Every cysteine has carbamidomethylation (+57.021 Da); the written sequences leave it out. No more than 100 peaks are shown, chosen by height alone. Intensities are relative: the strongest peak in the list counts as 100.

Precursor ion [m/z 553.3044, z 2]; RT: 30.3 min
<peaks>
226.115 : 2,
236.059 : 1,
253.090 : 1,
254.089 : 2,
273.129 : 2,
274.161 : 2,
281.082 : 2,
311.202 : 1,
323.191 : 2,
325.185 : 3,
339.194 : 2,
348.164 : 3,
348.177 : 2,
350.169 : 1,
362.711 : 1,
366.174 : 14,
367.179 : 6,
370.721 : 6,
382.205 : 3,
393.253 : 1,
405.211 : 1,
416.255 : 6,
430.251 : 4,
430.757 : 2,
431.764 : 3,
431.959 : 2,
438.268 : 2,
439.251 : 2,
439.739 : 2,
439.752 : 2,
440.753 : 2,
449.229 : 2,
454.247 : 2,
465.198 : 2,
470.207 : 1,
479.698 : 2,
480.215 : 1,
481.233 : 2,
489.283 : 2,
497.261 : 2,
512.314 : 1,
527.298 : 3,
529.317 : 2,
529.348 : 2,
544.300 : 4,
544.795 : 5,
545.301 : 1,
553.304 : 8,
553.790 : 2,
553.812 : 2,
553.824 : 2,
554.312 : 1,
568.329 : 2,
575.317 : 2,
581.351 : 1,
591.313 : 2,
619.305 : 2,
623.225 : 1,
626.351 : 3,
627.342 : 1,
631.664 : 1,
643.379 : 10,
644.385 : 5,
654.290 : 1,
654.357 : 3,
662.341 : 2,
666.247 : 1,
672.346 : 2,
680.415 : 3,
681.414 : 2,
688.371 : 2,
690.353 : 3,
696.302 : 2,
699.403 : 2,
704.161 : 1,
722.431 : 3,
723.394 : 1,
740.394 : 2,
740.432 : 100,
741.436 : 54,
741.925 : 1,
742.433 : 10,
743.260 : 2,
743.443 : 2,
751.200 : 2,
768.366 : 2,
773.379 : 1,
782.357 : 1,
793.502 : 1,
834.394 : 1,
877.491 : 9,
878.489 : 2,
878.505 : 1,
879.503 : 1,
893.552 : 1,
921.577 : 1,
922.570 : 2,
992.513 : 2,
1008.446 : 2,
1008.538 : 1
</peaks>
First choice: LDHPNLIQR
Est. probability: 99%
Molecular formula: C48H80N16O14
Calculated monoisotopic mass: 1104.6040 Da
Precursor error: -8.8 ppm
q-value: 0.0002
Precursor neutral mass: 1104.594 Da
Specificity: one end was not made by the enzyme
Interpreted peaks: 253.090 int DH, 325.185 int PNL, 348.164 b3-H2O, 366.174 b3, 367.179 b3 M+1, 370.721 y6 2+, 416.255 y3, 438.268 int PNLI, 439.251 y7 2+, 439.752 y7 2+ M+1, 512.314 y4-NH3, 529.348 y4, 544.300 prec-H2O 2+, 544.795 prec-NH3 2+, 545.301 prec-NH3 2+ M+1, 553.304 prec 2+, 626.351 y5-NH3, 643.379 y5, 644.385 y5 M+1, 672.346 b6-H2O, 690.353 b6, 723.394 y6-NH3, 740.432 y6, 741.436 y6 M+1, 742.433 y6 M+2, 743.443 y6 M+3, 877.491 y7, 878.489 y7 M+1, 992.513 y8

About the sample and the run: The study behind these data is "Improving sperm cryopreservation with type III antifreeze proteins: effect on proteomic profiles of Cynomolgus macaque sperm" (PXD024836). The digestion used trypsin. The measurements were made on timsTOF Pro.